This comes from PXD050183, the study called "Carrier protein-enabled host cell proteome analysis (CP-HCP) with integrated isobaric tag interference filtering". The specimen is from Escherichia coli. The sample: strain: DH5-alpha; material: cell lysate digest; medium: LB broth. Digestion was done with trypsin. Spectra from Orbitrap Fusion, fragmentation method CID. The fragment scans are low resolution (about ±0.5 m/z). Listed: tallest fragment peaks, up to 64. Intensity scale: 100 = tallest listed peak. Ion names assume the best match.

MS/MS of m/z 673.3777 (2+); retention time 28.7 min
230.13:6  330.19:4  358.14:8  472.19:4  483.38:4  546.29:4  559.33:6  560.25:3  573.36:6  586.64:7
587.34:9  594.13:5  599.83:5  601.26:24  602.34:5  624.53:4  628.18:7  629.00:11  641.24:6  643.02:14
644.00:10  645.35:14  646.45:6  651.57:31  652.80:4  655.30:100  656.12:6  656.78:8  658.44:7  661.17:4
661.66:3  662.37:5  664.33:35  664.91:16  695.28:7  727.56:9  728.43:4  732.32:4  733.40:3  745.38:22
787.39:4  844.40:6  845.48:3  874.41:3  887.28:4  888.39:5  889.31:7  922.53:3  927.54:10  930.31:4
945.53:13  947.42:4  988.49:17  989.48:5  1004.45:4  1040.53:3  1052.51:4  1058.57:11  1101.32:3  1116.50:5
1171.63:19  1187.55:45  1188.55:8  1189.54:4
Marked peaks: {"559.33": "y_5", "745.38": "y_6", "874.41": "y_7", "988.49": "y_8", "358.14": "b_1", "472.19": "b_2", "601.26": "b_3", "787.39": "b_4", "844.40": "b_5", "945.53": "b_6", "1058.57": "b_7", "1171.63": "b_8", "927.54": "b_6-H2O", "1040.53": "b_7-H2O", "330.19": "a_1", "573.36": "a_3", "664.33": "precursor-H2O++", "602.34": "b_3 isotope", "845.48": "b_5 isotope", "989.48": "y_8 isotope"}
Potential peptides:
* [TMT6plex]-QNEWGTLLR (almost certain, 99%)
Modified residues: a TMT 6/10/11-plex tag on the N-terminus
Calculated monoisotopic mass: 1344.7353 Da
Matched intensity: 33%
Bonds covered: 8 of 8
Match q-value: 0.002
From protein: Intermembrane phospholipid transport system binding protein MlaC (mlaC, P0ADV7)
Taxon: Escherichia coli
Measured neutral mass: 1344.741 Da
Order not fixed by the main ion series: none